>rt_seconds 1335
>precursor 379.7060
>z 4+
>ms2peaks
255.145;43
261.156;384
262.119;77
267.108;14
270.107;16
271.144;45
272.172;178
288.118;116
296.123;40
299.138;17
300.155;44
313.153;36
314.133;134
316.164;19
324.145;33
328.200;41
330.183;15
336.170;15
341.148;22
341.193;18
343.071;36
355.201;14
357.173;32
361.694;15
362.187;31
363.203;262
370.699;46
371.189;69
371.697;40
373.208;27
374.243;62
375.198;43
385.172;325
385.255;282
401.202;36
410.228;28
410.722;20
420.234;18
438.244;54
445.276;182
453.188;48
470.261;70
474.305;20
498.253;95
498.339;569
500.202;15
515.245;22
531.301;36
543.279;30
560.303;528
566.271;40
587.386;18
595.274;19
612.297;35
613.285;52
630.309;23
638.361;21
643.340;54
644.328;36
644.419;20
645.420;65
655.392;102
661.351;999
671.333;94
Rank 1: WHELLQASLPHGK
Match probability: 99%
Chemical formula: C70H106N20O18 | Cleavages seen: 7 of 12 | From protein: FAD-binding protein (HNV28_11990, A0A7Y4IGX5) | Protein's organism: Myxococcus xanthus | Neutral mass: 1514.795 Da
Assignments: b2+ = 324.15; y3+ = 341.19; y7++ = 355.20; y8-H2O++ = 410.23; y8-NH3++ = 410.72; y4-H2O+ = 420.23; y4+ = 438.24; b3+ = 453.19; b4+ = 566.27; y6+ = 638.36; b5-H2O+ = 661.35

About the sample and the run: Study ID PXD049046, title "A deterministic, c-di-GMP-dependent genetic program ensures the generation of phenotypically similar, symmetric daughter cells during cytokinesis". Sample organism: Myxococcus xanthus. The sample: material: cells; treatment: biotin 100 µM and cephalexin 35 µg/ml; time: 4 h; medium: 1% CTT liquid medium; extract: streptavidin enrichment of biotinylated proteins, on-bead tryptic digest. Digestion enzyme: trypsin. Mass spectrometer: Orbitrap Exploris 480. Fragmentation method: HCD.